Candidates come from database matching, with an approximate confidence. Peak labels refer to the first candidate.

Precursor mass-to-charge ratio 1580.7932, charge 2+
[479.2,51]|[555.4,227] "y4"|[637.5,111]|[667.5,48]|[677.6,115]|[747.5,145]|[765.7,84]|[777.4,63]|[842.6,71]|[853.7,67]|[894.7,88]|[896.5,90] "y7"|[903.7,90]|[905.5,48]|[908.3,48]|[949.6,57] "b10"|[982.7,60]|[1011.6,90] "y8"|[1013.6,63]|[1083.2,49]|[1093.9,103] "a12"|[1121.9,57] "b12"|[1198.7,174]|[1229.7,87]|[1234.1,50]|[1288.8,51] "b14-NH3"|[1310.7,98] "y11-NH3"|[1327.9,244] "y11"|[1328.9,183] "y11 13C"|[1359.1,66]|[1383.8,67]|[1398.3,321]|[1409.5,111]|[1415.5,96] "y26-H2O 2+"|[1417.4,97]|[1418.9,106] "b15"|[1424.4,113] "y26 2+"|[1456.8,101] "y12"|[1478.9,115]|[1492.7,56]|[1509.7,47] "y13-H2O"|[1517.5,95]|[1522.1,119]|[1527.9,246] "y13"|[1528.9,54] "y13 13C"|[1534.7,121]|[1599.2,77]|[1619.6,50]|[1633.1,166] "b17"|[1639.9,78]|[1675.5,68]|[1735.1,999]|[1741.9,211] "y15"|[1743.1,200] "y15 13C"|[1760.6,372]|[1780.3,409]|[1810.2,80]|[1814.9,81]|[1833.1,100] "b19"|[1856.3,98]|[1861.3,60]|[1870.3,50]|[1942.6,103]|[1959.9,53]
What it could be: {"IAGAPEPLTVTAPSLTIAENMADLIDGYC[Carbamidomethyl]R as its M+1 isotope": "90%"}
PTMs: carbamidomethylation on C29
Molecular formula: C137H223N35O46S2
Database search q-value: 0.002
Organism: Homo sapiens
Measured neutral mass: 3159.572 Da (M+1 peak)

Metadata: The sample derives from Homo sapiens. Experimental condition: strain: MDA-MB-231; material: cells; extract: avidin pulldown of biotinylated proteins. Digestion of the proteins employed trypsin. Measured on LTQ Orbitrap Velos. Low-resolution MS/MS; allow 0.5 m/z on fragment masses.